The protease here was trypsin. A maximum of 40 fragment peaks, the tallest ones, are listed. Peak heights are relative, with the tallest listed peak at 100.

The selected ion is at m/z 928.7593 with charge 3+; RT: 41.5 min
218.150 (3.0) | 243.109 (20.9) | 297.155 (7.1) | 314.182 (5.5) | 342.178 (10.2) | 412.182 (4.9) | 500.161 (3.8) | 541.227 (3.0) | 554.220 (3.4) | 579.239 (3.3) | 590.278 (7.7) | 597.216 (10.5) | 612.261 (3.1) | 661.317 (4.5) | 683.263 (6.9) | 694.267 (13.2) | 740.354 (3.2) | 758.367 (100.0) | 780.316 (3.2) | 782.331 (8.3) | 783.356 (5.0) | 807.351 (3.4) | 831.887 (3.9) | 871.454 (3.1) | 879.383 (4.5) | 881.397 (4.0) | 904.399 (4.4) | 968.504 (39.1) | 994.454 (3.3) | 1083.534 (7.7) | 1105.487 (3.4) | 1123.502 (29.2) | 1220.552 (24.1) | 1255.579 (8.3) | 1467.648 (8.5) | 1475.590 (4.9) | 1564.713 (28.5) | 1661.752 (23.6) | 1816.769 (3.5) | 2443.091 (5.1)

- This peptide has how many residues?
  Residue count: 28.

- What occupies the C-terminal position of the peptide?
  K, that is, lysine.

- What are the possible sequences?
  GNAVVEEASHEPPPDGDDPIPAGADEAK
Match confidence: 0.99

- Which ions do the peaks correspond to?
  218.150  y2 +AK
590.278  y6
661.317  y7 +A
758.367  y8 +P
871.454  y9 +I
968.504  y10 +P
1083.534  y11 +D
1255.579  y13 +GD
1467.648  y15 +PD
1564.713  y16 +P
1661.752  y17 +P
2443.091  y24
243.109  b3 +GNA
342.178  b4 +V
994.454  b10
1123.502  b11 +E
1220.552  b12 +P
1816.769  b18
740.354  y8-H2O
1105.487  b11-H2O
314.182  a4
297.155  PAGA internal
412.182  PAGAD internal
500.161  PDGDD internal
541.227  PAGADE internal
579.239  PPPDGD internal
597.216  PPDGDD internal

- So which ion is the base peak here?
  m/z 758.367 is identified as y8, representing the last 8 residues (PAGADEAK), charge 1+.

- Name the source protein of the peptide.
  PPM-type phosphatase domain-containing protein (SMACR_07230, A0A8S8ZS67), residues 341 to 368.